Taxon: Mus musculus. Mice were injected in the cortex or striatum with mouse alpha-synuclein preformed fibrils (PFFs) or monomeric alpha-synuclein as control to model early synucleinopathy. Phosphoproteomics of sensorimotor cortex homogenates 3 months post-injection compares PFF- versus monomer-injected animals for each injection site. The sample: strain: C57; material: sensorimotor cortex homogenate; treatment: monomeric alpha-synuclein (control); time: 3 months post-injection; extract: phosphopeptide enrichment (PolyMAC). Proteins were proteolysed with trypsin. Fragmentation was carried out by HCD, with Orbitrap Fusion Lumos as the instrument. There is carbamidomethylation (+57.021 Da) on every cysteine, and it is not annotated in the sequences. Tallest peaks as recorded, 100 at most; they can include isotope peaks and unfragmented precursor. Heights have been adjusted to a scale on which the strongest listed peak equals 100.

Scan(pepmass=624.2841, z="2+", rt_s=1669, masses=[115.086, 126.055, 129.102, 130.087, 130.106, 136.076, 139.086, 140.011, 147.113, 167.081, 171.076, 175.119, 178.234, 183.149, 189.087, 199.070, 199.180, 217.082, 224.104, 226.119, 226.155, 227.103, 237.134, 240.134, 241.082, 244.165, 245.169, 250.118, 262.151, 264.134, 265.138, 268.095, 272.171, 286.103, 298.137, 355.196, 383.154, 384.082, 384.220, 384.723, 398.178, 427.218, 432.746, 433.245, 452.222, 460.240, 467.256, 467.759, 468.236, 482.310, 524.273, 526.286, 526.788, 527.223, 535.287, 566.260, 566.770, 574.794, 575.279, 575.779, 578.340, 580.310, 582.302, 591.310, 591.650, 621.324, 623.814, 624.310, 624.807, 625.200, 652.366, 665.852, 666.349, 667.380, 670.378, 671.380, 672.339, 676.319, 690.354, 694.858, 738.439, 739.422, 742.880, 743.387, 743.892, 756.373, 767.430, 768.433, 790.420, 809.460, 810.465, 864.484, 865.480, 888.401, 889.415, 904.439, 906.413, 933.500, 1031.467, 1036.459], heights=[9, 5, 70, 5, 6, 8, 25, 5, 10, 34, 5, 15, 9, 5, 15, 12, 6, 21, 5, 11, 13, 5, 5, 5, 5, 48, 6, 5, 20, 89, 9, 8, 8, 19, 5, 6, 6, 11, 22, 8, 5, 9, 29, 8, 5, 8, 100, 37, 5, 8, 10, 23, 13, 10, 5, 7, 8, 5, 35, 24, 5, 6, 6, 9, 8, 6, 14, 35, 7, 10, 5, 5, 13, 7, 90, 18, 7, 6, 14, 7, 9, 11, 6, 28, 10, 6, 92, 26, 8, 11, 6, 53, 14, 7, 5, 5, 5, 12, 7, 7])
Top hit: SES(+79.97)PPPLSEPK (confidence 99%)
Formula: C51H83N12O22P
Theoretical neutral mass: 1246.5482 Da
Mass error: +4.3 ppm
Explained intensity: 52%
Bond coverage: 7 of 10
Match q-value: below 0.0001
Source protein: Bromodomain-containing protein 3 (Brd3, Q8K2F0)
Location: 260-270
Species: Mus musculus
Precursor neutral mass: 1246.554 Da
Assignments:
mz,ion
129.102,y1-H2O
130.087,y1-NH3
130.106,y1-H2O 13C
147.113,y1
189.087,a2
199.070,b2-H2O
217.082,b2
226.155,y2-H2O
227.103,int EP
244.165,y2
245.169,y2 13C
286.103,b3-H3PO4
355.196,y3-H2O
383.154,b4-H3PO4
384.082,b3
384.220,y7(2+)
384.723,y7(2+) 13C
427.218,int PLSE
432.746,y8(2+)
433.245,y8(2+) 13C
460.240,y4
467.256,y9-H3PO4(2+)
467.759,y9-H3PO4(2+) 13C
524.273,int PPLSE
621.324,int PPPLSE
652.366,y6-H2O
670.378,y6
671.380,y6 13C
767.430,y7
768.433,y7 13C
864.484,y8
865.480,y8 13C
906.413,b9-H3PO4
933.500,y9-H3PO4